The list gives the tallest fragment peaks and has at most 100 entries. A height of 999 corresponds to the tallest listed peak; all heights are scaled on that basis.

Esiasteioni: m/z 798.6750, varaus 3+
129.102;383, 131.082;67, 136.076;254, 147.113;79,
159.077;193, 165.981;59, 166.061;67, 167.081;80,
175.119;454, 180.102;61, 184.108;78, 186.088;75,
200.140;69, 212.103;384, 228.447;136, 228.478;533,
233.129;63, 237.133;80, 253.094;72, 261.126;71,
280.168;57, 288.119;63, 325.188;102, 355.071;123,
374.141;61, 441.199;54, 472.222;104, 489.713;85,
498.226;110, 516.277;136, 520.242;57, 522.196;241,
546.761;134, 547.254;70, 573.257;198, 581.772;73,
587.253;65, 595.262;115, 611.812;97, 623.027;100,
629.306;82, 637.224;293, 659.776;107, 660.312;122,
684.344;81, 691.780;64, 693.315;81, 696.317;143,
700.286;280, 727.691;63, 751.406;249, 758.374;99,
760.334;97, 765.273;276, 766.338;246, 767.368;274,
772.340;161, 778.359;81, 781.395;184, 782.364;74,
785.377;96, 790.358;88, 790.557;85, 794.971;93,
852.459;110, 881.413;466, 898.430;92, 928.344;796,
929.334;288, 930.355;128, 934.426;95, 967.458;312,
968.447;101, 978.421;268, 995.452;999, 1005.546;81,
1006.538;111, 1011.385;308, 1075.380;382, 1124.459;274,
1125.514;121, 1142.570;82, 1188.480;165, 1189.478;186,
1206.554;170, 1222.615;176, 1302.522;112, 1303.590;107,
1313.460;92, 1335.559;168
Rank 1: YRTTSSANNPNLM[Oxidation]YQDECDR
Confidence: very high, 99%
Calculated monoisotopic mass: 2393.0012 Da
Bonds covered: 11 of 19
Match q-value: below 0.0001
Taxon: Homo sapiens
Residues whose order the peaks leave open: Y1-A7, E17-D19
Assignments:
m/z 995.452: b9
m/z 928.344: y7
m/z 881.413: b8
m/z 175.119: y1
m/z 212.103: int(NP)
m/z 1075.380: y8
m/z 967.458: a9
m/z 1011.385: y8-CH4SO
m/z 637.224: y5
m/z 700.286: y11++
m/z 765.273: y6
m/z 767.368: b7
m/z 978.421: b9-NH3
m/z 136.076: imm Y
m/z 522.196: y4
m/z 159.077: int(SA)
m/z 1189.478: y9 iso1
m/z 1206.554: b11
m/z 1335.559: y11-CH4SO
m/z 1188.480: y9
m/z 546.761: b10++
m/z 660.312: b12++
m/z 595.262: b11-NH3++
m/z 1302.522: y10
m/z 498.226: b9++
m/z 472.222: int(PNLM[Oxidation])
m/z 325.188: int(PNL)
m/z 489.713: b9-NH3++
m/z 184.108: int(NP-CO)
m/z 186.088: int(AN)
m/z 253.094: y4-NH3++
m/z 261.126: int(LM[Oxidation])
m/z 131.082: int(SA-CO)
m/z 691.780: y11-NH3++
m/z 374.141: y6-H2O++

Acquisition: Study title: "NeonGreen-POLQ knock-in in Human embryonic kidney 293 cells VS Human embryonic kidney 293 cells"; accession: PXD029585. Sampled organism(s): Homo sapiens. Sample details: strain: HEK-293T; material: nuclear extract; extract: mNeonGreen-Trap immunoprecipitation. Digestion protease: trypsin. Mass spectrometer Orbitrap Exploris 480, fragmentation HCD.